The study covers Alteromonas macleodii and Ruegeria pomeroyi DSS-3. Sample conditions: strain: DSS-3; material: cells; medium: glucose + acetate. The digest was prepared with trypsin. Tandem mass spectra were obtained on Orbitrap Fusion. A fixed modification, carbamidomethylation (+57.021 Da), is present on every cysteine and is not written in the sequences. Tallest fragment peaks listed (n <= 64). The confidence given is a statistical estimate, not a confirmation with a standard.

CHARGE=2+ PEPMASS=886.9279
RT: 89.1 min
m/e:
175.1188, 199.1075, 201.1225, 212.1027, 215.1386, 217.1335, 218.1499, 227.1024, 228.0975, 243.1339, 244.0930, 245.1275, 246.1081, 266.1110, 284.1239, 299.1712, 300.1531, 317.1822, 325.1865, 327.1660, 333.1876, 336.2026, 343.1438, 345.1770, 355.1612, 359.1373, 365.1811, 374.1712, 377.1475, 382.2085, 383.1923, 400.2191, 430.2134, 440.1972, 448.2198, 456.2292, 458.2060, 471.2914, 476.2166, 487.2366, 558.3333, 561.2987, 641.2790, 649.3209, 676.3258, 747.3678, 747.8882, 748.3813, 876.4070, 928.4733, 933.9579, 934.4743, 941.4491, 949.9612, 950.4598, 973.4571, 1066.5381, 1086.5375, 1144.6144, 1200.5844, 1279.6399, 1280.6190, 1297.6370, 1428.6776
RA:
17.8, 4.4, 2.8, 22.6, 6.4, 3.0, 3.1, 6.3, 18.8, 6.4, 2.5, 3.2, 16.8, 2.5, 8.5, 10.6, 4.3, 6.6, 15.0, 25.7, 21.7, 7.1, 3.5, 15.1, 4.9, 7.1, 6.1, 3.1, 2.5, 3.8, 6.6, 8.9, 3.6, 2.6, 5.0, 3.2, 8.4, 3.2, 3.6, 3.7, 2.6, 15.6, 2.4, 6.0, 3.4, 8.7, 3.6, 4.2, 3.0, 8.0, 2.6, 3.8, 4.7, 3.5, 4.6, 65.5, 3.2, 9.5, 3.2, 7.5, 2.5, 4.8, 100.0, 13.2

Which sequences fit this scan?
#1 SGTVMPNLPEADLDSAR - high, 99%

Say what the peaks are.
175.1188 (y1) | 333.1876 (y3) | 561.2987 (y5) | 676.3258 (y6) | 747.3678 (y7) | 876.4070 (y8) | 973.4571 (y9) | 487.2366 (y9 2+) | 1086.5375 (y10) | 1200.5844 (y11) | 1297.6370 (y12) | 649.3209 (y12 2+) | 1428.6776 (y13) | 246.1081 (b3) | 345.1770 (b4) | 476.2166 (b5) | 1280.6190 (y12-NH3) | 228.0975 (b3-H2O) | 327.1660 (b4-H2O) | 458.2060 (b5-H2O) | 317.1822 (a4) | 448.2198 (a5) | 199.1075 (int. PE-CO) | 201.1225 (int. TV) | 212.1027 (int. PN) | 227.1024 (int. PE) | 300.1531 (int. ADL) | 325.1865 (int. PNL) | 343.1438 (int. MPN) | 456.2292 (int. MPNL) | 641.2790 (int. PEADLD)

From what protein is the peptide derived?
Acetyltransferase, GNAT family (SPO3628, Q5LMD6, Ruegeria pomeroyi), residues 65 to 81.

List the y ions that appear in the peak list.
y1, y3, y5, y6, y7, y8, y9, y10, y11, y12 and y13.